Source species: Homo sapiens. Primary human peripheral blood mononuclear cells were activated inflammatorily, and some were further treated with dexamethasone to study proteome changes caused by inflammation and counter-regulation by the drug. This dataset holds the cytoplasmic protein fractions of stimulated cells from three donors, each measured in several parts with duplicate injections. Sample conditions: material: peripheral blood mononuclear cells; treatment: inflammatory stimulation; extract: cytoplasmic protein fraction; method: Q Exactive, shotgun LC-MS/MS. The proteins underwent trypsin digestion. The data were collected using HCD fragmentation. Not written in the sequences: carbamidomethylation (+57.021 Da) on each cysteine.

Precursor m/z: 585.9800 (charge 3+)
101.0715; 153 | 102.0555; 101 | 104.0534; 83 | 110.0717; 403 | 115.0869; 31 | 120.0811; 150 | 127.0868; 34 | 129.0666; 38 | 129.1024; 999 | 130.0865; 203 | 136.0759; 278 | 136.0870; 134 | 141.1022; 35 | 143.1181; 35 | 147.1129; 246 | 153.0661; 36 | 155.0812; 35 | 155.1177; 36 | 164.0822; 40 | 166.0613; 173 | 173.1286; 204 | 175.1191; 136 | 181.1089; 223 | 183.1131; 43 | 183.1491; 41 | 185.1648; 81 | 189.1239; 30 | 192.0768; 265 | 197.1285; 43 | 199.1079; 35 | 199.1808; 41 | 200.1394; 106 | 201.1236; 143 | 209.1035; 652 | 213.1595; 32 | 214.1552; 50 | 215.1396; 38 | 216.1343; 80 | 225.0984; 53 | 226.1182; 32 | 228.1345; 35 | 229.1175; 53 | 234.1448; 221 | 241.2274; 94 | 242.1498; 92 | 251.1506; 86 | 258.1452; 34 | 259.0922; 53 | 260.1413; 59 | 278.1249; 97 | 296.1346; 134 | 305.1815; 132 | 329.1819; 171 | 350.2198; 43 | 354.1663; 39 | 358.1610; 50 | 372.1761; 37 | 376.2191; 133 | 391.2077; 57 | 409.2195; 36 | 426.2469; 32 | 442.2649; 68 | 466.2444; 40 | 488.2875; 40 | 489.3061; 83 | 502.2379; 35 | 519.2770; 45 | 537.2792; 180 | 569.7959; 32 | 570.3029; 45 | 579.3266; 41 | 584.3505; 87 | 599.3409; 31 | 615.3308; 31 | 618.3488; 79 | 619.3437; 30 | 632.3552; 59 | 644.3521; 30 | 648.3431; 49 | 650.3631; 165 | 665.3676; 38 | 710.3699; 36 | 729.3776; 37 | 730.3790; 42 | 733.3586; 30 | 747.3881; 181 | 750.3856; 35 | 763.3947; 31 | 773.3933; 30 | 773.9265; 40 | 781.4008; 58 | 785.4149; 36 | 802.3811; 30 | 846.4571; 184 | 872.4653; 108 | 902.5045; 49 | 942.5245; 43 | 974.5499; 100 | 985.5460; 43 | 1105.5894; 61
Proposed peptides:
- AHSIQIMKVEEIAASK picked at isotope +1 (good)
Modifications: none
Elemental formula: C76H131N21O24S
Calculated mass: 1753.9397 Da
Source protein: Large ribosomal subunit protein eL20 (RPL18A, Q02543)
Position in protein: 121-136
Species: Homo sapiens
Order not fixed by the main ion series: A1-H2
Peak labels: y1 147.1129, y2 234.1448, y3 305.1815, y4 376.2191, y5 489.3061, y6 618.3488, y7 747.3881, y8 846.4571, y9 974.5499, y10 1105.5894, y14++ 773.9265, b2 209.1035, b3 296.1346, b4 409.2195, b5 537.2792, b6 650.3631, b7 781.4008, b7++ 391.2077, y1-H2O 129.1024, y1-NH3 130.0865, y2-H2O 216.1343, y7-H2O 729.3776, b3-H2O 278.1249, b5-H2O++ 260.1413, b6-H2O 632.3552, b7-H2O 763.3947, a2 181.1089, int SI-CO 173.1286, int SI-H2O 183.1131, int SI 201.1236, int IQ-CO 214.1552, int HS 225.0984, int VE 229.1175, int IQ 242.1498, int EE 259.0922, int SIQ 329.1819, int EEI-H2O 354.1663, int VEE 358.1610, int EEI 372.1761, int SIQI 442.2649, int HSIQ 466.2444, Imm-Q 101.0715, Imm-E 102.0555, Imm-M 104.0534, Imm-H 110.0717, y7-H2O M+1 730.3790